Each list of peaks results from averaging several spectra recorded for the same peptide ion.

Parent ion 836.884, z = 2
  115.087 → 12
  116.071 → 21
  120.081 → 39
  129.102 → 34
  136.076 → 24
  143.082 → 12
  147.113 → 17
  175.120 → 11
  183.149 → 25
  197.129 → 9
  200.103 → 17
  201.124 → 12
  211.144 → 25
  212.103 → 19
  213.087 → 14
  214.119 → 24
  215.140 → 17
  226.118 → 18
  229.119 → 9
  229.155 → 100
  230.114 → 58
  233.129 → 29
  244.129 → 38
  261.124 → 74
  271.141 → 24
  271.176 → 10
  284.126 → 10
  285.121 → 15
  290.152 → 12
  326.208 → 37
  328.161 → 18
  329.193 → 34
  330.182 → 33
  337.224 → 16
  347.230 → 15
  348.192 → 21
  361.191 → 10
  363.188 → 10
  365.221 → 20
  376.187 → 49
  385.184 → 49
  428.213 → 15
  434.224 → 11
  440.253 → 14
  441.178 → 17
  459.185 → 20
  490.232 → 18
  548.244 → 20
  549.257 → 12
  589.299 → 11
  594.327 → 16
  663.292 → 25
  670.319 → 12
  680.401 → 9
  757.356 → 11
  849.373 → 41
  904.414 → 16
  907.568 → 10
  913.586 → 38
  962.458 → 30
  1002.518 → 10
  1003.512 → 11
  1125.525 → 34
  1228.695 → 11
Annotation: y(1)-H2O 129.102; imm. Y 136.076; y(1) 147.113; b(2) 214.119; y(2)-H2O 244.129; b(3) 271.141; b(4) 328.161; y(3) 363.188; b(5) 385.184; y(4) 434.224; internal-GGYY 441.178; b(6) 548.244; y(5) 549.257; y(6) 663.292; y(7) 849.373; y(8) 962.458; y(9) 1125.525
Proposed peptide: [Carbamyl]-GLGGGYYLWNDATDK
Estimated probability: 99%
Theoretical neutral mass: 1671.7529 Da | Backbone bonds with an ion: 12 of 14 | Protein: MltA-interacting protein (mipA, P0A908)

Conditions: Organism: Escherichia coli. How were the ions fragmented? By HCD.